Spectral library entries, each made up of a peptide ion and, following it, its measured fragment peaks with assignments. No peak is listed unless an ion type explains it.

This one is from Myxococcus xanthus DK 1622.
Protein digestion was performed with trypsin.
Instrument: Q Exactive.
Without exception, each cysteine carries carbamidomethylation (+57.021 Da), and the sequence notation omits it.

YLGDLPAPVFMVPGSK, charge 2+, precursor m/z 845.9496
120.081	142 "immonium F"
129.102	69 "y1-H2O"
130.086	31 "y1-NH3"
136.076	601 "immonium Y"
141.102	51 "int. PA-CO"
147.113	61 "y1"
155.081	39 "int. PG"
169.097	108 "int. PA"
169.134	70 "int. PV-CO"
171.113	26 "int. LG"
197.129	88 "int. PV"
211.144	28 "int. LP"
219.149	57 "int. VF-CO"
234.145	47 "y2"
242.114	36 "int. PGS"
247.144	30 "int. VF"
249.160	807 "a2"
266.150	35 "int. PAP"
277.155	499 "b2"
286.140	462 "int. LGD"
291.166	44 "y3"
334.176	91 "b3"
344.197	88 "int. PVF"
365.218	140 "int. PAPV"
370.209	56 "y4-H2O"
378.185	29 "int. VFM"
388.219	912 "y4"
399.224	113 "int. LGDL"
421.209	86 "a4"
431.191	47 "b4-H2O"
449.203	577 "b4"
475.238	192 "int. PVFM"
481.263	158 "y9^2"
487.289	134 "y5"
512.287	94 "int. PAPVF"
534.292	279 "a5"
562.287	115 "b5"
565.312	53 "y11^2"
574.306	231 "int. PVFMV"
618.328	80 "y6"
621.848	31 "y12^2"
643.328	294 "int. PAPVFM"
671.360	28 "int. PVFMVP"
730.372	27 "b7"
765.396	136 "y7"
864.462	26 "y8"
961.518	348 "y9"
1032.557	103 "y10"
1129.608	999 "y11"
1242.693	66 "y12"
1414.748	125 "y14"
How sure: 99%